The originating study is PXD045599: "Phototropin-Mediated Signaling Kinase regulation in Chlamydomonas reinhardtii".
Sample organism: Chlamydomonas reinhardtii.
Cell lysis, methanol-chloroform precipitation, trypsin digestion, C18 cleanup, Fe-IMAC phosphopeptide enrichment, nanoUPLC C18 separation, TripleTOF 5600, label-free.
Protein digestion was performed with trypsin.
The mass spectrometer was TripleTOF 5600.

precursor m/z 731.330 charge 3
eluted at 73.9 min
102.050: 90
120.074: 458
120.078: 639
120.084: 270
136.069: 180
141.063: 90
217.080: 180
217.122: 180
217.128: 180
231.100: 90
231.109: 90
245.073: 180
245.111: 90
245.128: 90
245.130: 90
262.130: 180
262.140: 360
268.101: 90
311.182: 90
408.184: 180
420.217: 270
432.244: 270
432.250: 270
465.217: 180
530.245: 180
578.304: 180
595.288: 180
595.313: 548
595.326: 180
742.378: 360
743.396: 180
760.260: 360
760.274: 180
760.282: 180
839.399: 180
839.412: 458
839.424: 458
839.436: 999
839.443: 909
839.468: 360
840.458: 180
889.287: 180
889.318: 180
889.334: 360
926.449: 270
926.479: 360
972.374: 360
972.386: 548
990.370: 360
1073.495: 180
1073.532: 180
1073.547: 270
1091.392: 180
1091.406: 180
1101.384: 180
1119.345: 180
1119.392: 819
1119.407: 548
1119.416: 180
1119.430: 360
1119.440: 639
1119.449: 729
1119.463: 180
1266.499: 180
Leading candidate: DEDREDETEFSPFYGIDK (99%)
Calculated mass: 2190.9229 Da
Share of listed intensity explained: 30%
Cleavages seen: 11 of 17
Protein match: Coatomer subunit gamma (CHLRE_06g310750v5, A0A2K3DRN1)
Residues: 19-36
Measured neutral mass: 2190.968 Da
What each peak is:
102.050: 90 none
120.074: 458 none
120.078: 639 none
120.084: 270 none
136.069: 180 none
141.063: 90 none
217.080: 180 a2
217.122: 180 none
217.128: 180 none
231.100: 90 none
231.109: 90 none
245.073: 180 b2
245.111: 90 y2-NH3
245.128: 90 none
245.130: 90 none
262.130: 180 none
262.140: 360 y2
268.101: 90 none
311.182: 90 none
408.184: 180 none
420.217: 270 y7^2+
432.244: 270 y4
432.250: 270 none
465.217: 180 int(PFYG)
530.245: 180 none
578.304: 180 none
595.288: 180 none
595.313: 548 y5
595.326: 180 none
742.378: 360 y6
743.396: 180 none
760.260: 360 none
760.274: 180 b6
760.282: 180 none
839.399: 180 none
839.412: 458 none
839.424: 458 y7
839.436: 999 none
839.443: 909 none
839.468: 360 none
840.458: 180 none
889.287: 180 none
889.318: 180 b7
889.334: 360 none
926.449: 270 y8
926.479: 360 none
972.374: 360 b8-H2O
972.386: 548 none
990.370: 360 b8
1073.495: 180 none
1073.532: 180 y9
1073.547: 270 none
1091.392: 180 none
1091.406: 180 a9
1101.384: 180 b9-H2O
1119.345: 180 none
1119.392: 819 none
1119.407: 548 b9
1119.416: 180 none
1119.430: 360 none
1119.440: 639 none
1119.449: 729 none
1119.463: 180 none
1266.499: 180 b10